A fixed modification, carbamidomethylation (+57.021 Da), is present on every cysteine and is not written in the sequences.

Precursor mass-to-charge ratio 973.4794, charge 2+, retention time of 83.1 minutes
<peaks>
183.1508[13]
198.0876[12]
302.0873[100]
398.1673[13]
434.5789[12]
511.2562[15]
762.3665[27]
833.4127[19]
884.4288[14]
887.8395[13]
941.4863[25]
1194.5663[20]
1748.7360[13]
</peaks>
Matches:
#1 LPQGDQLFVDAPEM(+15.99)IEK | probable
Theoretical neutral mass: 1944.9503 Da; Mass error: -3.1 ppm; Neutral mass: 1944.944 Da; Order not fixed by the main ion series: L1-D5, Q6-L7, F8-D10, P12-K17
Annotated peaks:
- 183.1508: a2
- 398.1673: internal PQGD
- 511.2562: b5
- 762.3665: y6
- 833.4127: y7
- 941.4863: precursor-64(2+)
- 1194.5663: y10

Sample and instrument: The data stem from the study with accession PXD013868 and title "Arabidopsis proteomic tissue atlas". Sample organism: Arabidopsis thaliana. Atlas of the proteome and phosphoproteome of 30 tissues of Arabidopsis thaliana Col-0, with protein complex profiling by size-exclusion chromatography in leaf, flower and root, and a seed protein chase experiment with cycloheximide or MG132 over 8 to 24 h. Each sample was deeply fractionated offline, so runs are fractions of samples. Sample details: strain: Columbia-0; genotype: wild type. The digest was prepared with trypsin. Instrument = Q Exactive HF; fragmentation = HCD.